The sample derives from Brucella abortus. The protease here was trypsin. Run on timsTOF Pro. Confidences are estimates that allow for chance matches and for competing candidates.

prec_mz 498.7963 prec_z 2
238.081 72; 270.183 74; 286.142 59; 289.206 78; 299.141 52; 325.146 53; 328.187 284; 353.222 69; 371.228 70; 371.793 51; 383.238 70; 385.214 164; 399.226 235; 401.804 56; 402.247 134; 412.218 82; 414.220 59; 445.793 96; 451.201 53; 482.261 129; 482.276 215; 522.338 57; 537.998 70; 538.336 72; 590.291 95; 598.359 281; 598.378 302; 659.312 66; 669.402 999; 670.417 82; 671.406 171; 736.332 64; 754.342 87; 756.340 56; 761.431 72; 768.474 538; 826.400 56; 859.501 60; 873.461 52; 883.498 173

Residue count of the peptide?
The peptide has 9 residues.

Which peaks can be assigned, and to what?
y3 402.25
y5 598.36
y6 669.40
y7 768.47
y8 883.50
b3 328.19
b4 399.23
y3-17 385.21
y4-17 482.28
a4 371.23
int VAV 270.18
int DVA 286.14

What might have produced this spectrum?
LDVAVPLNR
Conf.: 0.99

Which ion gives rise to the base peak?
The signal at m/z 669.402 is annotated y6: the last 6 residues (AVPLNR), charge 1+.